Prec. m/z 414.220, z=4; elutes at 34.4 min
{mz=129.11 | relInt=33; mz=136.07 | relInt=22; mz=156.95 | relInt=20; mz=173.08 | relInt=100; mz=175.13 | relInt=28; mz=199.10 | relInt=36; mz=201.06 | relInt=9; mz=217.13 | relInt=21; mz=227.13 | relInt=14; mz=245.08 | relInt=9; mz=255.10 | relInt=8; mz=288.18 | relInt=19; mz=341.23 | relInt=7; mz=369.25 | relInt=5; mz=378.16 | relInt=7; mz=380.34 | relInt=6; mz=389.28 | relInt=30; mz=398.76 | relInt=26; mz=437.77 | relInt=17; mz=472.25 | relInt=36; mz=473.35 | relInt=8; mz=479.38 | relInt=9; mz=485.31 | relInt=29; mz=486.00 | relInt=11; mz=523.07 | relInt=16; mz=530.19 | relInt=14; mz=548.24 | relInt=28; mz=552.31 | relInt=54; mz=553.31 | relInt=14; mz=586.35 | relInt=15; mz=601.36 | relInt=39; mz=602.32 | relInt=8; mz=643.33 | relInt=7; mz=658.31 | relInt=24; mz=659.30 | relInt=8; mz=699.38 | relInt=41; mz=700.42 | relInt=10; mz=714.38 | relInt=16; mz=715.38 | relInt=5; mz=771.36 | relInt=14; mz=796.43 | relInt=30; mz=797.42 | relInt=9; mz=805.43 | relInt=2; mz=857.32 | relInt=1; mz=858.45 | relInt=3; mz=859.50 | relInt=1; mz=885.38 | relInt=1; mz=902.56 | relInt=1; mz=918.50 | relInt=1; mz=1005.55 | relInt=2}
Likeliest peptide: SLDREEKPFYTLR
Conf.: 0.99
PTMs: none
Formula: C74H116N20O23
Matched intensity: 61%
Cleavages seen: 10 of 12
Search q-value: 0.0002
Protein's organism: Mus musculus
Observed mass: 1652.851 Da
Residues whose order the peaks leave open: D3-R4, E6-K7
Fragment assignments: immonium Y = 136.07; a2 = 173.08; y1 = 175.13; b2 = 201.06; y2 = 288.18; y3 = 389.28; y6(2+) = 398.76; b4 = 472.25; b4 iso1 = 473.35; y11(3+) = 485.31; y12(3+) = 523.07; y4 = 552.31; y4 iso1 = 553.31; b5 = 601.36; b5 iso1 = 602.32; y5 = 699.38; y5 iso1 = 700.42; y6 = 796.43; y6 iso1 = 797.42; b7 = 858.45; b7 iso1 = 859.50

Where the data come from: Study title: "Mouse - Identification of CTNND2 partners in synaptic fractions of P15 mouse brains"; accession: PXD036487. Taxonomy: Mus musculus. Sample details: strain: Swiss; material: brain synaptic membrane fraction; time: postnatal day 15. Digestion protease: trypsin. Spectra were acquired by HCD fragmentation; the instrument was Orbitrap Fusion. Low-resolution MS/MS; allow 0.5 m/z on fragment masses.